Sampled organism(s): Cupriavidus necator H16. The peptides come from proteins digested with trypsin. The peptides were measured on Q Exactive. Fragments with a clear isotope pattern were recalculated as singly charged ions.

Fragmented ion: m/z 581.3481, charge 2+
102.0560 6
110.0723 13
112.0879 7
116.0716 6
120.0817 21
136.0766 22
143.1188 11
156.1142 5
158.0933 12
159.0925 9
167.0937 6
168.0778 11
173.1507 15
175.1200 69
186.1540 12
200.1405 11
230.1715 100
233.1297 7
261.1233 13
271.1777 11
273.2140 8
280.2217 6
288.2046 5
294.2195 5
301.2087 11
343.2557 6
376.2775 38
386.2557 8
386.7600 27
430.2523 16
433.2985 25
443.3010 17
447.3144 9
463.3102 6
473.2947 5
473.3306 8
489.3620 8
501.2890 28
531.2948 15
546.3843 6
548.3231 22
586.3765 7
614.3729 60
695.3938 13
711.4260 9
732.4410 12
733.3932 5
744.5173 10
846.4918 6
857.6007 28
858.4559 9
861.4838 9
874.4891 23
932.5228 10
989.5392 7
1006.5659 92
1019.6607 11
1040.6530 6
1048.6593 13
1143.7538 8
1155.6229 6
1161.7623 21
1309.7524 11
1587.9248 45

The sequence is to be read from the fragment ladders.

The neutral mass calculated from the precursor m/z 581.3481 and charge 2+ is 1160.682 Da.

For the y series, read from the C-terminus and start from water plus a proton (19.018):
y1 175.1200: +156.1022 = R
y2 288.2046: +113.0846 = L/I
y4 548.3231: +260.1185 = a gap, perhaps L/I + M(+15.99), or P + Y
y6 732.4410: +184.1179 = a gap, perhaps A + L/I
y7 861.4838: +129.0428 = E
From: last y ion; to: whole peptide (MH+); difference: 300.21 = A with the terminal +229.16

b ladder as read from the N-terminus, with a proton (1.007) as the base:
b1 301.2087: +300.2014 = A with the terminal +229.16
b2 430.2523: +129.0436 = E
b3 501.2890: +71.0367 = A
b4 614.3729: +113.0839 = L/I
b5 711.4260: +97.0531 = P
b6 874.4891: +163.0631 = Y
The last b ion falls 269.19 short of MH+ minus water, which corresponds to a gap, perhaps L/I + R

Matched to [TMT6plex]-AEALPYIR, 1160.676 Da calc. The masses do not tell L from I, so that choice is not read from the ladders.

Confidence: 90%
Peaks accounted for: Imm-E 102.0560, Imm-R-NH3 112.0879, Imm-Y 136.0766, y1-NH3 158.0933, y1 175.1200, cleaved tag 230.1715, y2-NH3 271.1777, a1 273.2140, y2 288.2046, b1 301.2087, b2 430.2523, a3 473.2947, b3 501.2890, y4-NH3 531.2948, y4 548.3231, a4 586.3765, b4 614.3729, b5 711.4260, y6 732.4410, a6 846.4918, y7 861.4838, b6 874.4891